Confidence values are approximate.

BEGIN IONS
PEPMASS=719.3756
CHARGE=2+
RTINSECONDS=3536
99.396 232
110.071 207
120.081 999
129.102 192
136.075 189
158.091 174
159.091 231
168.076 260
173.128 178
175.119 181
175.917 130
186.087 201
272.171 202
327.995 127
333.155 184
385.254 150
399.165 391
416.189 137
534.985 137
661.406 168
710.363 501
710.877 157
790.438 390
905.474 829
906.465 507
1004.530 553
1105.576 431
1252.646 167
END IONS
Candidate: QGFTVDEYILPR
Confidence: 0.99
Modified residues: none | Chemical formula: C66H100N16O20 | Calculated monoisotopic mass: 1436.7300 Da | Cleavages seen: 9 of 11 | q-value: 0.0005
What each peak is:
120.081,immonium F
905.474,y7
1004.530,y8
710.363,p-H2O^2+
1105.576,y9
790.438,y6
168.076,b2-H2O
272.171,y2
186.087,b2
136.075,immonium Y
333.155,b3
175.119,y1
158.091,a2
661.406,y5
1252.646,y10
385.254,y3
416.189,b4-H2O

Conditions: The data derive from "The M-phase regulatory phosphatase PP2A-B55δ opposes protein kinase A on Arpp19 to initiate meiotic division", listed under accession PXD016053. Sample: Xenopus laevis. Proteins trypsin-digested overnight, desalted on ZipTip C18; nanoLC (50 cm PepMap C18, 98 min gradient) on Q Exactive Plus, full scan 70,000 resolution, HCD Top20 data-dependent MS/MS. Digestion of the proteins employed trypsin. Instrument used: Q Exactive Plus.